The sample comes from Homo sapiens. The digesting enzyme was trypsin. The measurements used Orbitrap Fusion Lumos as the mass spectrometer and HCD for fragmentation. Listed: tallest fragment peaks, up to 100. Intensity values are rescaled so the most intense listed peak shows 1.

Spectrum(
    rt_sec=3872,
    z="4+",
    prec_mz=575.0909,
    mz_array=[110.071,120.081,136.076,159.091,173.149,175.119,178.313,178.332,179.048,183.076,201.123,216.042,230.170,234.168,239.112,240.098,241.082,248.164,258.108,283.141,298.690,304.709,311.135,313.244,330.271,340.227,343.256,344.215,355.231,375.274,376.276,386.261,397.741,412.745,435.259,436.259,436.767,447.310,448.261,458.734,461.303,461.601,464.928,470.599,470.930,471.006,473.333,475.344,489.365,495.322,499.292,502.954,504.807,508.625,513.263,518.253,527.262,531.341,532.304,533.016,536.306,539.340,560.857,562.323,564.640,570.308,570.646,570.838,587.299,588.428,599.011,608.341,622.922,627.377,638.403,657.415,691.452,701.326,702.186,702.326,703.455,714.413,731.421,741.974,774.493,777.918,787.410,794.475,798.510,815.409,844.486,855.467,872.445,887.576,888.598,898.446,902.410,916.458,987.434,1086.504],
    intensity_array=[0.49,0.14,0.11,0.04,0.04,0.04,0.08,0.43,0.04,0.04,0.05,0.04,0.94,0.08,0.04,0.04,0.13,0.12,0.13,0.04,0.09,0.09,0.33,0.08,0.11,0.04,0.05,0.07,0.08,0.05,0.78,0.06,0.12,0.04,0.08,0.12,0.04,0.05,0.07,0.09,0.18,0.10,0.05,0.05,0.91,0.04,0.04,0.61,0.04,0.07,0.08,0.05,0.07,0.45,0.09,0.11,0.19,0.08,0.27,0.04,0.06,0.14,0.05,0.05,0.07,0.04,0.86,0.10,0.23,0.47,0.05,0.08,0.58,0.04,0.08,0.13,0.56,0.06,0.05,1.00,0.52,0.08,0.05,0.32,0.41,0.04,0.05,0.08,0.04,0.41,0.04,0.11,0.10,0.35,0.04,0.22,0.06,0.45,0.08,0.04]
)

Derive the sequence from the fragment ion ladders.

Precursor at m/z 575.0909 and 4+, hence neutral mass 2296.334 Da.

y ions in order from the C-terminus, measured from water plus a proton (19.018):
y1 376.276: +357.258 = K(+229.16)
y2 475.344: +99.068 = V
y3 588.428: +113.084 = L/I
y4 703.455: +115.027 = D
y5 774.493: +71.038 = A
y6 887.576: +113.083 = L/I
Final y -> MH+: 1409.77 = a gap (residues unknown)

The b-ion series, read from the N-terminus, with a start of 1.007 (one proton):
b1 344.215: +343.208 = N with the terminal +229.16
b3 587.299: +243.084 = a mass that would fit D + Q, or E + N, or G + W
b4 702.326: +115.027 = D
b5 815.409: +113.083 = L/I
b6 916.458: +101.049 = T

From b 916.458, y 887.576 and the neutral mass: 494.32 = a mass that would fit H + K(+229.16)

These singly charged ions give only part of the sequence: (+229.16)-N[243.084 Da]DLT[494.32 Da]LADLVK(+229.16). I and L are not distinguished.

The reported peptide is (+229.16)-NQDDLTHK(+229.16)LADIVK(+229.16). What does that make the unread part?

QD accounts for the 243.084 gap (calc. 243.086).
HK(+229.16) accounts for the 494.32 gap (calc. 494.317).
The whole peptide comes to 2296.336 Da, against 2296.334 measured.

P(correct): 0.99
Annotated peaks: 110.071 [immonium H], 230.170 [cleaved tag], 239.112 [internal TH], 344.215 [b1], 376.276 [y1], 461.303 [y8^3], 470.930 [b8^3], 475.344 [y2], 495.322 [internal HK(+229.16)], 508.625 [b9^3], 518.253 [b7-18^2], 527.262 [b7^2], 532.304 [b10^3], 570.646 [b11^3], 570.838 [parent-17^4], 587.299 [b3], 588.428 [y3], 608.341 [b12^3], 622.922 [y7^2], 657.415 [internal K(+229.16)LAD], 691.452 [y8^2], 702.326 [b4], 703.455 [y4], 741.974 [y9^2], 774.493 [y5], 787.410 [a5], 798.510 [y10^2], 815.409 [b5], 855.467 [b11^2], 887.576 [y6], 898.446 [b6-18], 916.458 [b6]